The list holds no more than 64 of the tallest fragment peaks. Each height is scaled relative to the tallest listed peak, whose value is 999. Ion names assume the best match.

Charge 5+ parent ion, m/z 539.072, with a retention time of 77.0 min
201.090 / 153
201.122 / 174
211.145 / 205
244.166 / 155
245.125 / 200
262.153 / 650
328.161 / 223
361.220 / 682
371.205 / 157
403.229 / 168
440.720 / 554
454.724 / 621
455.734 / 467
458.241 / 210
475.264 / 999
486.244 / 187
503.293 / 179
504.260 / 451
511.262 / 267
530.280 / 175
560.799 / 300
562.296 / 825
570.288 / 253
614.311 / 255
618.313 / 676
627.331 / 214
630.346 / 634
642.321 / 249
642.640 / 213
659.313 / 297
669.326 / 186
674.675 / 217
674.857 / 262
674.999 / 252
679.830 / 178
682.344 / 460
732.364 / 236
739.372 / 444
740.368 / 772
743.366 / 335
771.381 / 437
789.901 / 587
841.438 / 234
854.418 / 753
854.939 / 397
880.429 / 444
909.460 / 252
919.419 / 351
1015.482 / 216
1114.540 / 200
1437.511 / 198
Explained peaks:
403.229 y3
328.161 y5(2+)
880.429 y7
440.720 y7(2+)
740.368 y12(2+)
789.901 y13(2+)
854.418 y14(2+)
614.311 b5
743.366 b6
Proposed peptides: {"KEIDQEAAVEVSQLRDPQHDLDR": "probable, 90%"}
Calculated mass: 2690.3260 Da; Bonds covered: 8 of 22; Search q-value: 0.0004; Taxon: Mus musculus; Residues the ladder does not order: K1-Q5, A7-V9, S12-D16, P17-Q18, H19-D20, L21-R23
Apparently also in the isolation window: IPPYHYIHVLDQNSNVSR/4 at m/z 538.78, with b2 211.145, y2 262.153, y3 361.220, y4 475.264, y5 562.296, b6 771.381, y8 919.419

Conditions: Sample species: Mus musculus. Cleaved with trypsin. Run on Orbitrap Exploris 480, fragmented with HCD.